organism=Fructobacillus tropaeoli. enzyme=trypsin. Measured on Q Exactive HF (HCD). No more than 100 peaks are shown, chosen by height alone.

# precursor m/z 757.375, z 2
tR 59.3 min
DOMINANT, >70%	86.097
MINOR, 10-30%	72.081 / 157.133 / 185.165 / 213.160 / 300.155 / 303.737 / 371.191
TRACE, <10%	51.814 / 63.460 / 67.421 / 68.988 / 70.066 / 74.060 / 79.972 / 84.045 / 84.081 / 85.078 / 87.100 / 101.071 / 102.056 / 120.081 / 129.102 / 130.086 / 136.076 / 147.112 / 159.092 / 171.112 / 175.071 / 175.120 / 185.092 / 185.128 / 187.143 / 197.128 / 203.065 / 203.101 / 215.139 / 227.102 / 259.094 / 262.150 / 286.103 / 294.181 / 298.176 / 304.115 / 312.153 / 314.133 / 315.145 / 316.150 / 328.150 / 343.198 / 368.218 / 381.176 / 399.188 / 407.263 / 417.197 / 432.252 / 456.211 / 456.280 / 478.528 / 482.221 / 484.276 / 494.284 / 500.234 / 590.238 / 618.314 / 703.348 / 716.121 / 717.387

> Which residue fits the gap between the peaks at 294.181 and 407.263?
The difference is 113.082, which corresponds to leucine or isoleucine (L/I), residue mass 113.084.

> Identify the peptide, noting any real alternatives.
1. SDLTTPESFELFK [0.99]

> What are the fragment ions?
| m/z | ion |
|---|---|
| 70.066 | imm. P |
| 74.060 | imm. T |
| 84.045 | imm. E-H2O |
| 84.081 | imm. K-NH3 |
| 86.097 | imm. L/I |
| 87.100 | imm. L/I 13C |
| 102.056 | imm. E |
| 120.081 | imm. F |
| 129.102 | y1-H2O |
| 130.086 | y1-NH3 |
| 147.112 | y1 |
| 175.071 | a2 |
| 185.092 | TT-H2O internal |
| 187.143 | LT-CO internal |
| 197.128 | LT-H2O internal |
| 203.065 | b2 |
| 203.101 | TT internal |
| 215.139 | LT internal |
| 227.102 | PE internal |
| 294.181 | y2 |
| 314.133 | PES internal |
| 316.150 | b3 |
| 328.150 | TPE internal |
| 399.188 | b4-H2O |
| 407.263 | y3 |
| 417.197 | b4 |
| 500.234 | b5-H2O |
Another precursor seems to contribute: AIDALWQVGEGISR (2+), giving y1 175.120, b2 185.128, y2 262.150, b3 300.155, b4 371.191, y4 432.252, b5 484.276, y6 618.314, y7 717.387